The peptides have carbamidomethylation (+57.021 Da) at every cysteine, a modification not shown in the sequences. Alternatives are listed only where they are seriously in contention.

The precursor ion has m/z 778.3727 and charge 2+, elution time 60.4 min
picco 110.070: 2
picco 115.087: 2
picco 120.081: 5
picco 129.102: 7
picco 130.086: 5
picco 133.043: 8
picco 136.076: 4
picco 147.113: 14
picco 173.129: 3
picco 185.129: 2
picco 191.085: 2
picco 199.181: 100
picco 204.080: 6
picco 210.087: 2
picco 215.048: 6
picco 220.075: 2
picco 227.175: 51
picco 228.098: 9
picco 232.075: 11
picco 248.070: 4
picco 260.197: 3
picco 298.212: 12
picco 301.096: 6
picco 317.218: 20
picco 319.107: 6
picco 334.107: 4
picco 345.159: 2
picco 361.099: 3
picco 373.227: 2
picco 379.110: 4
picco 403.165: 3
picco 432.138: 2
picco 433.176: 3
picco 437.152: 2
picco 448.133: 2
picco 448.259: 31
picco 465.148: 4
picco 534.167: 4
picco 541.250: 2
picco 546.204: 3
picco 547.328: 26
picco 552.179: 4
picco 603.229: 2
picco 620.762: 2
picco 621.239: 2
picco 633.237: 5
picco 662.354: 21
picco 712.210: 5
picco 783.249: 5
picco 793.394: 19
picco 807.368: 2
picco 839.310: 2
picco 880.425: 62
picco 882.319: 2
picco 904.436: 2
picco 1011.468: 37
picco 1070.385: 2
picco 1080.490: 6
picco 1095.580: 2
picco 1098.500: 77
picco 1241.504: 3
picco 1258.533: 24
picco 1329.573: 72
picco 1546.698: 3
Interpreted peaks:
199.18,a2+
1098.50,y10+
1329.57,y12+
880.43,y8+
227.18,b2+
1011.47,y9+
448.26,y4+
547.33,y5+
1258.53,y11+
662.35,y6+
317.22,y3+
793.39,y7+
147.11,y1+
298.21,b3+
232.08,AC internal
133.04,imm(C(cam))
129.10,y1-H2O+
1080.49,y10-H2O+
301.10,ACS-H2O internal
204.08,AC-CO internal
319.11,ACS internal
130.09,y1-NH3+
248.07,CS internal
334.11,SMD internal
465.15,MSMD internal
379.11,CSM internal
433.18,SMDV internal
361.10,CSM-H2O internal
403.17,DVMG internal
260.20,y2+
1241.50,y11-NH3+
437.15,SMSM internal
185.13,IA internal
345.16,IAC internal
220.08,CS-CO internal
620.76,y11-H2O++
Sequences that fit:
* LIACSMSMDVMGIK: 0.99
Molecular formula: C64H114N16O20S4 | Monoisotopic mass: 1554.7278 Da | Matched intensity: 89% | Observed mass: 1554.731 Da

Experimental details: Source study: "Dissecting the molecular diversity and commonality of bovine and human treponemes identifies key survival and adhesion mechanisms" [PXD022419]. Conditions of this sample: organism: Treponema phagedenis; material: cell pellet. Digestion of the proteins employed trypsin. Acquisition was done on Q Exactive.